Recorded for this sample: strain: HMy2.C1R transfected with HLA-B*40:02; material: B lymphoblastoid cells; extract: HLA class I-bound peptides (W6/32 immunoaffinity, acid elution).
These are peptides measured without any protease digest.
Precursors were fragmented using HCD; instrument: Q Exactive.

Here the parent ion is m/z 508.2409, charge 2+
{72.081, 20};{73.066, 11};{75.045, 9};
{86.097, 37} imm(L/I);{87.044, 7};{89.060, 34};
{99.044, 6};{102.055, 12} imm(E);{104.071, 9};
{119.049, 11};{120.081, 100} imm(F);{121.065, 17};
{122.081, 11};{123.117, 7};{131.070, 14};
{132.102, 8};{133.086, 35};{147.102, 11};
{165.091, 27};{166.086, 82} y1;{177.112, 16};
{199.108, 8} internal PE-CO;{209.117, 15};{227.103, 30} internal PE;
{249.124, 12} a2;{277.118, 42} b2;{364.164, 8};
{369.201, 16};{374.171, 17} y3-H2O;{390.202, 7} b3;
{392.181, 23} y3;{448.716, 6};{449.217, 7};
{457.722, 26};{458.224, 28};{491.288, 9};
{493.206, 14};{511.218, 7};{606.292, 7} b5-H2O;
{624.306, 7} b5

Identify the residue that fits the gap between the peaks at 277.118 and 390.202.
Gap 113.084: leucine or isoleucine (L/I), residue mass 113.084.

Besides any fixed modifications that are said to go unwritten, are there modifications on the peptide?
No.

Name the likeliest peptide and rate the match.
* FEISFPEF - 95%

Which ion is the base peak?
That peak, m/z 120.081, is imm(F): the immonium ion of phenylalanine.

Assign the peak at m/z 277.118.
m/z 277.118 is b2: the first 2 residues (FE), charge 1+.

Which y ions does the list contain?
y1 and y3.